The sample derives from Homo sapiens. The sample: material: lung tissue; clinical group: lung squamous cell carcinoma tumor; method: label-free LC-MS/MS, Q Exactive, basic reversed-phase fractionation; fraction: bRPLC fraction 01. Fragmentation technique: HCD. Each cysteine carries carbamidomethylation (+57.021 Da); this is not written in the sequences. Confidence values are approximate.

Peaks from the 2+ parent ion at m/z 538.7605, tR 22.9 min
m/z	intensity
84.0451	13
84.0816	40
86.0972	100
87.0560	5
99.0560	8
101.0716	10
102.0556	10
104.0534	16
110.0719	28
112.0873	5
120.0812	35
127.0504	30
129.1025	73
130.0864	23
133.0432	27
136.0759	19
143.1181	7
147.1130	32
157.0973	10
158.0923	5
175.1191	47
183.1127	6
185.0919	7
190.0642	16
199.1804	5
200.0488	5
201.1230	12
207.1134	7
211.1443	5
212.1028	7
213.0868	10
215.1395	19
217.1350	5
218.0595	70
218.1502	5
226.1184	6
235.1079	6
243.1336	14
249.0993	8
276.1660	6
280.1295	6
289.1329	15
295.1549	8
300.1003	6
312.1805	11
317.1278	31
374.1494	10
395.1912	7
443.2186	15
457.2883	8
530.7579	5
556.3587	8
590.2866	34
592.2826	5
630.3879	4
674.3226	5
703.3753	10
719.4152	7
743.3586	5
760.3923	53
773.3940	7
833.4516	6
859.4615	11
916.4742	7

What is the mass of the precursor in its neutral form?
1075.506 Da, where the mass equals 2 times (m/z − 1.00728).

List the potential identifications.
CGVGIFMHR
Chance of being right: 0.99

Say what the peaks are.
175.12 is y1+; 312.18 is y2+; 443.22 is y3+; 590.29 is y4+; 703.38 is y5+; 760.39 is y6+; 859.46 is y7+; 916.47 is y8+; 218.06 is b2+; 317.13 is b3+; 374.15 is b4+; 158.09 is y1-NH3+; 295.15 is y2-NH3+; 200.05 is b2-H2O+; 133.04 is a1+; 190.06 is a2+; 289.13 is a3+; 129.10 is GV-CO internal; 157.10 is GV internal; 86.10 is imm L/I; 104.05 is imm M; 110.07 is imm H; 112.09 is imm R-NH3; 120.08 is imm F